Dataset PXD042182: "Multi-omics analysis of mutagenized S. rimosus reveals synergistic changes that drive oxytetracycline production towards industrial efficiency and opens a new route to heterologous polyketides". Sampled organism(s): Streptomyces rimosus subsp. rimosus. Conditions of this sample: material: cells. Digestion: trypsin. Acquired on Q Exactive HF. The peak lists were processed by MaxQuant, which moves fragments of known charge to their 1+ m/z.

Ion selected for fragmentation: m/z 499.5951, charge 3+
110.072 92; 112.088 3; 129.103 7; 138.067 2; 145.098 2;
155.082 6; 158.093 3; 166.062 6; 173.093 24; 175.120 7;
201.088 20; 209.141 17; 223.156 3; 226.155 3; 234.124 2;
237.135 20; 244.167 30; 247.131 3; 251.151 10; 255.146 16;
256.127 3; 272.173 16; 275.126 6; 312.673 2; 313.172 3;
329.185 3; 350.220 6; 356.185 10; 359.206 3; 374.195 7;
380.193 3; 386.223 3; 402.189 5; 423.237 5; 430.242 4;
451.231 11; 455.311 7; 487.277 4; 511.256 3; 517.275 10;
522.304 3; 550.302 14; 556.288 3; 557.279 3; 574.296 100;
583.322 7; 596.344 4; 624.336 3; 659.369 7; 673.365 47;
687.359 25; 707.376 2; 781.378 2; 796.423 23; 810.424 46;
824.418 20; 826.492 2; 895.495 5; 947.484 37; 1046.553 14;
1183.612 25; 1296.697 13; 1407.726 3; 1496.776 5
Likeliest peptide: AELHVHHVGSASPR [0.99]
PTMs: none
Chemical formula: C64H101N23O19
Calculated monoisotopic mass: 1495.7644 Da
Matched intensity: 85%
Bond coverage: 12 of 13
Source protein: Aminodeoxyfutalosine deaminase (add2, A0ABY3YY86)
Labelled peaks:
175.12 → y1
272.17 → y2
359.21 → y3
430.24 → y4
517.28 → y5
574.30 → y6
673.37 → y7
810.42 → y8
947.48 → y9
1046.55 → y10
1183.61 → y11
1296.70 → y12
201.09 → b2
451.23 → b4
550.30 → b5
687.36 → b6
824.42 → b7
158.09 → y1-NH3
255.15 → y2-NH3
556.29 → y6-H2O
1407.73 → y13-H2O
173.09 → a2
423.24 → a4
522.30 → a5
659.37 → a6
796.42 → a7
1496.78 → precursor
209.14 → internal HV-CO
223.16 → internal LH-CO
237.14 → internal HV
247.13 → internal HH-CO
251.15 → internal LH
275.13 → internal HH
350.22 → internal LHV
374.20 → internal HVH
380.19 → internal ELH
487.28 → internal LHVH
511.26 → internal HVHH
110.07 → Imm-H
112.09 → Imm-R-NH3